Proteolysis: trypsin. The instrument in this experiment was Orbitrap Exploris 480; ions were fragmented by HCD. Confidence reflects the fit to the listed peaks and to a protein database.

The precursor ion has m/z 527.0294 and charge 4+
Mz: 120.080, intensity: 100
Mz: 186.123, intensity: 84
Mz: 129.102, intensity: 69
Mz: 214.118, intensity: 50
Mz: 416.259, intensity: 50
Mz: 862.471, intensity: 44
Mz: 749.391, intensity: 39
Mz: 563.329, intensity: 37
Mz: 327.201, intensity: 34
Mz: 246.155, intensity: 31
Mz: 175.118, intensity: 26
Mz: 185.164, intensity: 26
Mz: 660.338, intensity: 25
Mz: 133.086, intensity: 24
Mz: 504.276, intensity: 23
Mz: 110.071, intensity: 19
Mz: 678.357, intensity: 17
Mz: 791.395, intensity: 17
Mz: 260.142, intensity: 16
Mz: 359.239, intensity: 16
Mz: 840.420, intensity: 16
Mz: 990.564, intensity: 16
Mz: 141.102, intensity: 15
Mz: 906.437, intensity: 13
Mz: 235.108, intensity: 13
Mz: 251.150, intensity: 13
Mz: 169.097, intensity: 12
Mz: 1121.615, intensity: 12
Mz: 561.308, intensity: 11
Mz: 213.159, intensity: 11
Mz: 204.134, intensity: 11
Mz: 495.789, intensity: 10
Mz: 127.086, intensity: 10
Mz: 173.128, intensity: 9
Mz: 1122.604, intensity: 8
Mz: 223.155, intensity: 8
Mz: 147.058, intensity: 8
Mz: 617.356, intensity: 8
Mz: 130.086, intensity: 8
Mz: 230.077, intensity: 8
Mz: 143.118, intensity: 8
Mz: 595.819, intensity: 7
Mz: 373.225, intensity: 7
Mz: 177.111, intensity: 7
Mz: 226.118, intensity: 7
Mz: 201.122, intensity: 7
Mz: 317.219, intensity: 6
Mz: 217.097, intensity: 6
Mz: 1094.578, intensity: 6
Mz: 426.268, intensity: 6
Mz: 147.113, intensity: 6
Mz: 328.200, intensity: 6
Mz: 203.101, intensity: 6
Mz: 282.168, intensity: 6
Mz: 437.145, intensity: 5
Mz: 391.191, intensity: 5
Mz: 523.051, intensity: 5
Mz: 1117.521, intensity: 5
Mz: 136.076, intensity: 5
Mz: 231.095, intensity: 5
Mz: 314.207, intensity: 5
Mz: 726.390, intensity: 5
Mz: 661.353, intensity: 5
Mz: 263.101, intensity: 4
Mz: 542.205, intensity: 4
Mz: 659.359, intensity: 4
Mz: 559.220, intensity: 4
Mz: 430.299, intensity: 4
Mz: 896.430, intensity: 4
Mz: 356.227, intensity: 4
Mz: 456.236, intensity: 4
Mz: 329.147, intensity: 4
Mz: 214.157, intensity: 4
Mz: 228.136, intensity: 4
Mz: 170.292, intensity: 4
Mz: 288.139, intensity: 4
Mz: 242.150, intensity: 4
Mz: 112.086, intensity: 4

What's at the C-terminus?
Arginine, i.e. R.

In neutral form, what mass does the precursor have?
2104.088 Da, calculated as (m/z − 1.00728) × 4.

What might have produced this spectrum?
NVLVTEDNVMKIADFGLAR (confidence 99%)

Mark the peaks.
175.12 is y1, 246.16 is y2, 359.24 is y3, 416.26 is y4, 563.33 is y5, 282.17 is y5++, 678.36 is y6, 749.39 is y7, 862.47 is y8, 990.56 is y9, 495.79 is y9++, 1121.62 is y10, 561.31 is y10++, 840.42 is y15++, 214.12 is b2, 327.20 is b3, 426.27 is b4, 660.34 is y6-H2O, 186.12 is a2, 173.13 is internal VT-CO, 185.16 is internal VL-CO, 201.12 is internal VT, 203.10 is internal TE-CO, 213.16 is internal VL, 230.08 is internal DN, 231.10 is internal TE, 235.11 is internal DF-CO, 242.15 is internal GLA, 260.14 is internal MK, 263.10 is internal DF, 314.21 is internal LVT, 329.15 is internal DNV, 373.23 is internal MKI, 112.09 is imm. R-NH3, 120.08 is imm. F

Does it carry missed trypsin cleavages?
Yes; the enzyme missed 1, after K11.

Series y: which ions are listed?
y1, y2, y3, y4, y5, y6, y7, y8, y9, y10 and y15.

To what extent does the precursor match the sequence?
m/z (calc) = 527.0319; error = -4.8 ppm.